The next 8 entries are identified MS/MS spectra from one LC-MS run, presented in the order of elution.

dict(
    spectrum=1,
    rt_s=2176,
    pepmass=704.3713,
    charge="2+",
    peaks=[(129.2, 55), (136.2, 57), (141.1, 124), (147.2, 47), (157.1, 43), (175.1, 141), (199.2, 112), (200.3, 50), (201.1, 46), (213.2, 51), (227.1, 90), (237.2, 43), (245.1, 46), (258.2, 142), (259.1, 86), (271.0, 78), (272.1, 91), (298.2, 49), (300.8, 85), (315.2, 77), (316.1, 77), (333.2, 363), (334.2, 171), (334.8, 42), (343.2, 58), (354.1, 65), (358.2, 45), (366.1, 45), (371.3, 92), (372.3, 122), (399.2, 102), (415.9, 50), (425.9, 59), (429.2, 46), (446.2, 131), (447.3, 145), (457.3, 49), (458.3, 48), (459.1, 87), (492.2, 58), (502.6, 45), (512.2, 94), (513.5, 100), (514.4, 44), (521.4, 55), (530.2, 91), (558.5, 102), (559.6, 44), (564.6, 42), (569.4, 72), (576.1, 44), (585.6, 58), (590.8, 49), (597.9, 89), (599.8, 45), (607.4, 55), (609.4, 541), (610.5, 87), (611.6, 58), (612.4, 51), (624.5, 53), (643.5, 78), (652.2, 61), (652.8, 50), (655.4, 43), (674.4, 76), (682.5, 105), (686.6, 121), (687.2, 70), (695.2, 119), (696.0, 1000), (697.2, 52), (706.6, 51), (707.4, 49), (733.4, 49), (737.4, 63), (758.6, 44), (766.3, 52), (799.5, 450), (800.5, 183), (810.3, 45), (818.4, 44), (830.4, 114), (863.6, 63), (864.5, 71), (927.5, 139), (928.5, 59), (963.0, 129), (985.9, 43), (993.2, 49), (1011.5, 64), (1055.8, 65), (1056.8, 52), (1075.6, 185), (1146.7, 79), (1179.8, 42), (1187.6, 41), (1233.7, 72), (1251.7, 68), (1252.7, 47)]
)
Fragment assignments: 129.2 [a1]; 136.2 [immonium Y]; 157.1 [y1-H2O]; 175.1 [y1]; 315.2 [y3-H2O]; 333.2 [y3]; 446.2 [y4]; 457.3 [b4]; 609.4 [y5]; 610.5 [y5 isotope]; 695.2 [prec-H2O++]; 799.5 [b7]; 800.5 [b7 isotope]; 1075.6 [b9]; 1146.7 [b10]; 1251.7 [y11]; 1252.7 [y11 isotope]
Peptide: RAQTVQDYLASR
Confidence in the match: 99%
Theoretical neutral mass: 1406.7266 Da | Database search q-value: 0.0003 | Measured neutral mass: 1406.728 Da

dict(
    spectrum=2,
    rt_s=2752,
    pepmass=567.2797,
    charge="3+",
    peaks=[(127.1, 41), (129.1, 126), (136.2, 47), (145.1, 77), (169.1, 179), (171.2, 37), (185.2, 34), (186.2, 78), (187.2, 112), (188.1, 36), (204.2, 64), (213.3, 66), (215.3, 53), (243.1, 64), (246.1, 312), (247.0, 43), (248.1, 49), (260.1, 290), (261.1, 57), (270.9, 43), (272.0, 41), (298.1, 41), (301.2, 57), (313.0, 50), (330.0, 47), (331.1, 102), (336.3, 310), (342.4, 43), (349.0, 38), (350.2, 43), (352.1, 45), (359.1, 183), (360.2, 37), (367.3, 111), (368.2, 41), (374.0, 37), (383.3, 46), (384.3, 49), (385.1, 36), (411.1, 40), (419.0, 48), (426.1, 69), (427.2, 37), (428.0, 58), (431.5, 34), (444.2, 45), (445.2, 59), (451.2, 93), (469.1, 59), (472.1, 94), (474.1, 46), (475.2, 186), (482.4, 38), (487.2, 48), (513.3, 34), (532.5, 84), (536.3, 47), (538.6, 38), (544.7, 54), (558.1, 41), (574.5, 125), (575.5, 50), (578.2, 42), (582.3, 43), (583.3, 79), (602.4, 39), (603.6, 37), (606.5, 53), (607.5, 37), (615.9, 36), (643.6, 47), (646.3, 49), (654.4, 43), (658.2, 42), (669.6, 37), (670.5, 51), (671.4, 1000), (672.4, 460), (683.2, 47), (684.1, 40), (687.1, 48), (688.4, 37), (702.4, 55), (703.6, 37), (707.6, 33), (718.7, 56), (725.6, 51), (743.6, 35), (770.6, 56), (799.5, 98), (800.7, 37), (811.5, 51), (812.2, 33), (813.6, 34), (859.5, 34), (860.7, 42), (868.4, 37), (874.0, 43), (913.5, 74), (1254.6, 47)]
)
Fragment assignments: 145.1 [b2]; 246.1 [y2]; 260.1 [b3]; 331.1 [a4]; 336.3 [y6++]; 359.1 [b4]; 360.2 [b4 isotope]; 451.2 [b9++]; 472.1 [b5]; 475.2 [y4]; 574.5 [y5]; 575.5 [y5 isotope]; 583.3 [b6-H2O]; 671.4 [y6]; 672.4 [y6 isotope]; 799.5 [y8]; 800.7 [y8 isotope]; 913.5 [y9]
Peptide: SGDVIESVNGAPVNDAR
Confidence in the match: 99%
Theoretical neutral mass: 1698.8173 Da | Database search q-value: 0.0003 | Measured neutral mass: 1698.817 Da

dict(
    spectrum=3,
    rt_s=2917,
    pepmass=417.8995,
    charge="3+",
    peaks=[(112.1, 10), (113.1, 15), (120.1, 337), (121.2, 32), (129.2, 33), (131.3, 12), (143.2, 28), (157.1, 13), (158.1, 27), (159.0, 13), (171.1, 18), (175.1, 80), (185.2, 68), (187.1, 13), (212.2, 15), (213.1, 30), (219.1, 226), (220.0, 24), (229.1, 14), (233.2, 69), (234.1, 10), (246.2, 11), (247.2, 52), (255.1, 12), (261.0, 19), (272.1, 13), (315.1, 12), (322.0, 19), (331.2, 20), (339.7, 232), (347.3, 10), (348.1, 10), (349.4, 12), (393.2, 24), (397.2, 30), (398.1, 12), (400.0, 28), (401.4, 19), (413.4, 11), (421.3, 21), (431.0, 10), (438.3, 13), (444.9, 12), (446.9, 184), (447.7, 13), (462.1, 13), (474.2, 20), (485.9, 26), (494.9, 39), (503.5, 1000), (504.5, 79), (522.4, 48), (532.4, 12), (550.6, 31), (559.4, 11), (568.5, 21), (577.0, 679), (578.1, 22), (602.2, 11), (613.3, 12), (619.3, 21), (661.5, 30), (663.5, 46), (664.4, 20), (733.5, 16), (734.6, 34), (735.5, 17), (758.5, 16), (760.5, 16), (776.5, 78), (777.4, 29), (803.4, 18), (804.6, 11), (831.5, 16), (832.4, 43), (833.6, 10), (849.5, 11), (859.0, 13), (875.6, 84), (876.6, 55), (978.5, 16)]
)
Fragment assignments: 120.1 [immonium F]; 158.1 [y1-NH3]; 175.1 [y1]; 219.1 [a2]; 247.2 [b2]; 339.7 [y5++]; 393.2 [y3]; 397.2 [y6++]; 446.9 [y7++]; 503.5 [y8++]; 522.4 [y4]; 577.0 [y9++]; 776.5 [y6-NH3]; 777.4 [y6-NH3 isotope]; 875.6 [y7-NH3]; 876.6 [y7-NH3 isotope]
Peptide: VFIVDREFAR
Confidence in the match: 99%
Theoretical neutral mass: 1250.6772 Da | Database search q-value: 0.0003 | Measured neutral mass: 1250.677 Da

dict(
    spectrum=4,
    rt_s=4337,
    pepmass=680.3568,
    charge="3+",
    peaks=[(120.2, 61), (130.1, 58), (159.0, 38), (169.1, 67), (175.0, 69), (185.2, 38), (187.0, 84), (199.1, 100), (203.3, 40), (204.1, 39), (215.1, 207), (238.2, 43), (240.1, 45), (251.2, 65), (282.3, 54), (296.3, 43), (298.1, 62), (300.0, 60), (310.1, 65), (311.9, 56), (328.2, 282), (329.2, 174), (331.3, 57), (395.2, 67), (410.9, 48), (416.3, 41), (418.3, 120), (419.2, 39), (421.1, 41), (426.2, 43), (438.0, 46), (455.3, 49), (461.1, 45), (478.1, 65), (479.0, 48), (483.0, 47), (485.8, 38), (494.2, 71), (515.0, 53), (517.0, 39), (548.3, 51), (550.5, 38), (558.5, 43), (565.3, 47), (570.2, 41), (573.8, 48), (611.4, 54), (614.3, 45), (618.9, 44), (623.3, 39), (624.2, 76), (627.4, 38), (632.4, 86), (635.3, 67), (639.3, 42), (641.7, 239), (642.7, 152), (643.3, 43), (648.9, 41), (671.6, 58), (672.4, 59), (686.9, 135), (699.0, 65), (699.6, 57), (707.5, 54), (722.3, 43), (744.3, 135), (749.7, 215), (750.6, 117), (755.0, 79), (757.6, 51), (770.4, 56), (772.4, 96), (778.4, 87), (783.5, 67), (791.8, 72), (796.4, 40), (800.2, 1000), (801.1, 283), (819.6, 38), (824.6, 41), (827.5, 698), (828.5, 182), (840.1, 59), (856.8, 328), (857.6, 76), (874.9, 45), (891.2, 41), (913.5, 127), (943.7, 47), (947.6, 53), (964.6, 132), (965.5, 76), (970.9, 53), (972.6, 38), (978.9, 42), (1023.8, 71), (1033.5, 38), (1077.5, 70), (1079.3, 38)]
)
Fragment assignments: 120.2 [immonium F]; 187.0 [a2]; 215.1 [b2]; 328.2 [b3]; 416.3 [y3]; 632.4 [y11-H2O++]; 641.7 [y11++ or y17-H2O+++]; 643.3 [b6]; 749.7 [y13++]; 800.2 [y14++]; 827.5 [y7]; 828.5 [y7 isotope]; 856.8 [y15++]; 964.6 [y8]; 965.5 [y8 isotope]; 1077.5 [y9]
Peptide: VDLITTDGFLHPNAELQR
Confidence in the match: 99%
Theoretical neutral mass: 2038.0484 Da | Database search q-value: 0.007 | Measured neutral mass: 2038.049 Da

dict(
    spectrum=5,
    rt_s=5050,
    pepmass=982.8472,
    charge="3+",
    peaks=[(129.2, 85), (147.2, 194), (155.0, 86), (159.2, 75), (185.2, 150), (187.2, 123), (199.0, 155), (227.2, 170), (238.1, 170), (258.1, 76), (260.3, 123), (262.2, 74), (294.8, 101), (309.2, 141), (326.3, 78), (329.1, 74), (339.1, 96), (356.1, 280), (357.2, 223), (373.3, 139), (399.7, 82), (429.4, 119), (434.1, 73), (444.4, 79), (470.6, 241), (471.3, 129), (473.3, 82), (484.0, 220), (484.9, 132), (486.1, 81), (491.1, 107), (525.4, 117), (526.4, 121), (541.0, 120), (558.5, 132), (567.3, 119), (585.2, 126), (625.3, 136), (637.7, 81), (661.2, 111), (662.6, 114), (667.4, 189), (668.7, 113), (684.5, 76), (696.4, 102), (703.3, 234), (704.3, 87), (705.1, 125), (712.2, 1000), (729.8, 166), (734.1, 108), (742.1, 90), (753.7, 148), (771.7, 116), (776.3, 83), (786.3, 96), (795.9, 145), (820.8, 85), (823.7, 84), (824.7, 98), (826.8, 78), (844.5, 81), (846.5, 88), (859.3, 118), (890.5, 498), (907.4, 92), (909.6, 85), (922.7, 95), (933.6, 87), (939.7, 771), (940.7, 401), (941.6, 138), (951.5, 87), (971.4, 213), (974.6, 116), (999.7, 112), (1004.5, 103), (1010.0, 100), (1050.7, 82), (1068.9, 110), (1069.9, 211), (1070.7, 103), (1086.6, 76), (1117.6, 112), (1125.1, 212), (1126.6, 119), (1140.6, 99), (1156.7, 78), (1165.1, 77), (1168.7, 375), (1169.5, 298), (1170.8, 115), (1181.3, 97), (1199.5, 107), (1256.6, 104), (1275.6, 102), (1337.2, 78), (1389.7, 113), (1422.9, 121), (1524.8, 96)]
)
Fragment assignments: 129.2 [y1-H2O]; 147.2 [y1]; 187.2 [y3++]; 260.3 [y2]; 373.3 [y3]; 444.4 [y4]; 470.6 [y9++]; 696.4 [b7]; 712.2 [b14++ or y13++]; 890.5 [y17++]; 922.7 [y9-NH3 or b9]; 939.7 [y9]; 1050.7 [y10-NH3]; 1168.7 [b11]; 1169.5 [b11 isotope]; 1422.9 [y13]; 1524.8 [b15]
Peptide: AVAVSMHPEFVPGTTPEEQPGIDLALIK
Confidence in the match: 90%
Theoretical neutral mass: 2945.5208 Da | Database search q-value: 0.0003 | Measured neutral mass: 2945.520 Da

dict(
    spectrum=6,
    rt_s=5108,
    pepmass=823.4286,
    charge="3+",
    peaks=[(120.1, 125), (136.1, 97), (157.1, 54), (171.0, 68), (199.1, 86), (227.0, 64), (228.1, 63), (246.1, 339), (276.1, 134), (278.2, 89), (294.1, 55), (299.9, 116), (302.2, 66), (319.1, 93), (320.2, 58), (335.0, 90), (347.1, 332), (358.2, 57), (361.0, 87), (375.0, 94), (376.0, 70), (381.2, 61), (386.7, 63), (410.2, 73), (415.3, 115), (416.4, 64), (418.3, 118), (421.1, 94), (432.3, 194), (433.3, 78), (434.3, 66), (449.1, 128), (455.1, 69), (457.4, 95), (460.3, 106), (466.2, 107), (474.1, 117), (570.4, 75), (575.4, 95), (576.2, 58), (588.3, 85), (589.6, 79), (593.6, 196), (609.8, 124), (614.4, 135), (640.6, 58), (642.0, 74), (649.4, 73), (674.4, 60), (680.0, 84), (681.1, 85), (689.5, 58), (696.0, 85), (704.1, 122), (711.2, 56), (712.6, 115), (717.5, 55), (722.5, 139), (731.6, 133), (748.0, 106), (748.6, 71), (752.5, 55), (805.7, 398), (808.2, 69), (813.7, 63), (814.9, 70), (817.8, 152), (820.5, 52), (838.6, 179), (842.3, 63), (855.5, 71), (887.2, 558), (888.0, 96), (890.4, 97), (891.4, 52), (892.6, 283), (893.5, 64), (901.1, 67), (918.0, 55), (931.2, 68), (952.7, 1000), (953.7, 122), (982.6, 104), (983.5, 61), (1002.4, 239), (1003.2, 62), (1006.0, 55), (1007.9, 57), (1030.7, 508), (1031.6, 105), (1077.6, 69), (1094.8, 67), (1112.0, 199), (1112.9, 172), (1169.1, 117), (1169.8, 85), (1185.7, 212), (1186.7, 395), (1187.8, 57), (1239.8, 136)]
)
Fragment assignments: 136.1 [immonium Y]; 246.1 [b2]; 381.2 [a3]; 418.3 [y4]; 449.1 [b4-NH3]; 466.2 [b4]; 614.4 [y6]; 712.6 [y14++]; 748.0 [y15++]; 805.7 [y16++]; 817.8 [prec-H2O+++]; 842.3 [b7-NH3]; 887.2 [y17++]; 952.7 [y18++]; 982.6 [y9]; 983.5 [y9 isotope]; 1002.4 [y19++]; 1030.7 [y20++]; 1112.0 [y21++]; 1169.1 [y22++]; 1239.8 [y12]
Peptide: MNYGVMYDAALAGEIRVPVTGIK
Confidence in the match: 99%
Theoretical neutral mass: 2467.2603 Da | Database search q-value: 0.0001 | Measured neutral mass: 2467.264 Da

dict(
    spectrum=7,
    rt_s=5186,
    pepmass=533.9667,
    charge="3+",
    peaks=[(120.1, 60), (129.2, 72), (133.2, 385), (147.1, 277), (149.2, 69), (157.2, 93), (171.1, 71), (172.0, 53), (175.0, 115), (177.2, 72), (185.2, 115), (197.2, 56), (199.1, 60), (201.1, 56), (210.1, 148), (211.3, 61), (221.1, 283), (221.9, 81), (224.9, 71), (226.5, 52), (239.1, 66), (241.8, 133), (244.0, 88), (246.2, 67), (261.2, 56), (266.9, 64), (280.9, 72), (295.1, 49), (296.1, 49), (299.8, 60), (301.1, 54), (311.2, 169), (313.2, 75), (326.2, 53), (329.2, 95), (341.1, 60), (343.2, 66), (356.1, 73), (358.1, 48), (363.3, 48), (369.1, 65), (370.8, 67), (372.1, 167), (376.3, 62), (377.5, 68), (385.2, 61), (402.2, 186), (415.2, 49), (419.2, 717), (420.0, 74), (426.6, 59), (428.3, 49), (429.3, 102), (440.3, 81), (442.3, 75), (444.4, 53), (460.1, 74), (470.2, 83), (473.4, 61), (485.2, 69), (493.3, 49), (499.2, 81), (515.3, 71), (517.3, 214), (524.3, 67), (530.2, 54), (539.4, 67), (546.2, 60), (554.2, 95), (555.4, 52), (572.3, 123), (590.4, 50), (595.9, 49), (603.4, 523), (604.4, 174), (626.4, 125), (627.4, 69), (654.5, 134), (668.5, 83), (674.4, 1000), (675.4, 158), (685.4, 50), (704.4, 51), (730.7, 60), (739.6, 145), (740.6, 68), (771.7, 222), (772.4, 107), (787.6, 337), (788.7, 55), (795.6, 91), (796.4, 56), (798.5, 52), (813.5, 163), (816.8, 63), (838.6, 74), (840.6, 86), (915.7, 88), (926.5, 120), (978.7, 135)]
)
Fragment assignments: 120.1 [immonium F]; 129.2 [b2]; 157.2 [y1-H2O]; 175.0 [y1]; 210.1 [y3++]; 311.2 [b4-H2O]; 329.2 [b4]; 343.2 [b7++]; 402.2 [y3-NH3]; 419.2 [y3]; 442.3 [b5]; 499.2 [b10++]; 515.3 [y4-NH3]; 603.4 [y5]; 604.4 [y5 isotope]; 674.4 [y6]; 675.4 [y6 isotope]; 685.4 [b7]; 772.4 [y14++]; 787.6 [y7]; 788.7 [y7 isotope]; 813.5 [b8]; 915.7 [y8]; 926.5 [b9]
Peptide: GALSLDQQIAALPFR
Confidence in the match: 99%
Theoretical neutral mass: 1598.8780 Da | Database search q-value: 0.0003 | Measured neutral mass: 1598.878 Da

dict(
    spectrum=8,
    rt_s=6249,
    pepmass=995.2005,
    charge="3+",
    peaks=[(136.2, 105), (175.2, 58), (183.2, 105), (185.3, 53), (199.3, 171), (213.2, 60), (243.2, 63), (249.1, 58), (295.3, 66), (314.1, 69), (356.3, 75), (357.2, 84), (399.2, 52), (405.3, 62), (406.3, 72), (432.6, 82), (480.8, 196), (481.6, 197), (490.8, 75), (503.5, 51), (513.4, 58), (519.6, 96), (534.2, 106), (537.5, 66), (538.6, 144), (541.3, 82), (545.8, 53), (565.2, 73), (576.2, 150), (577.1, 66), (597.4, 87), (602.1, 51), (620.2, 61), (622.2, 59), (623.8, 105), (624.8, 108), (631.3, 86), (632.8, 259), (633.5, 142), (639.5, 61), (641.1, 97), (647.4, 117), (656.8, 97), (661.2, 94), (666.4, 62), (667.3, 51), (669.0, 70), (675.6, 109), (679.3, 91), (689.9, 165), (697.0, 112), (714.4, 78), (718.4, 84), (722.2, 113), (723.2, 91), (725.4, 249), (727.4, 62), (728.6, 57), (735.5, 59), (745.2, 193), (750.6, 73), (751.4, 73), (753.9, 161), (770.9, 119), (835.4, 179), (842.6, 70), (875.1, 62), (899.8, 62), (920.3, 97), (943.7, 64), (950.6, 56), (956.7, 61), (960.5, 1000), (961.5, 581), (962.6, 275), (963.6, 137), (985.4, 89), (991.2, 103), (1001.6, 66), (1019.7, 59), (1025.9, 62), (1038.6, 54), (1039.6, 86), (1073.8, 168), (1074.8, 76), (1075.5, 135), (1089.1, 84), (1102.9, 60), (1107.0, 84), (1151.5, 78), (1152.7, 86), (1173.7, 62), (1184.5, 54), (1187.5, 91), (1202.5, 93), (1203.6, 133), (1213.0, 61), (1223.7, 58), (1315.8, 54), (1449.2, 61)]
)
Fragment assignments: 136.2 [immonium Y]; 175.2 [y1]; 199.3 [a2]; 405.3 [y3]; 480.8 [y8++]; 537.5 [y9++]; 565.2 [y4]; 597.4 [b12++]; 632.8 [b13++]; 679.3 [y5]; 689.9 [b14++]; 725.4 [b15++]; 753.9 [b16++]; 835.4 [b17++]; 960.5 [y8]; 961.5 [y8 isotope]; 1073.8 [y9]; 1074.8 [y9 isotope]; 1184.5 [y10-H2O]; 1202.5 [y10]; 1315.8 [y11]
Peptide: IIAGNASRPLAEAIAGYLELPLANC(cam)MVR
Confidence in the match: 99%
Theoretical neutral mass: 2982.5783 Da | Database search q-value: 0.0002 | Measured neutral mass: 2982.580 Da

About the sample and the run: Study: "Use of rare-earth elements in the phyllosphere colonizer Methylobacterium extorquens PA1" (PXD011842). The analysed material came from Methylorubrum extorquens PA1. Experimental condition: strain: PA1; material: bacterial cells. The protease used was trypsin. Instrument: Orbitrap Fusion, HCD. Fragment masses are of low resolution, good to about 0.5 m/z.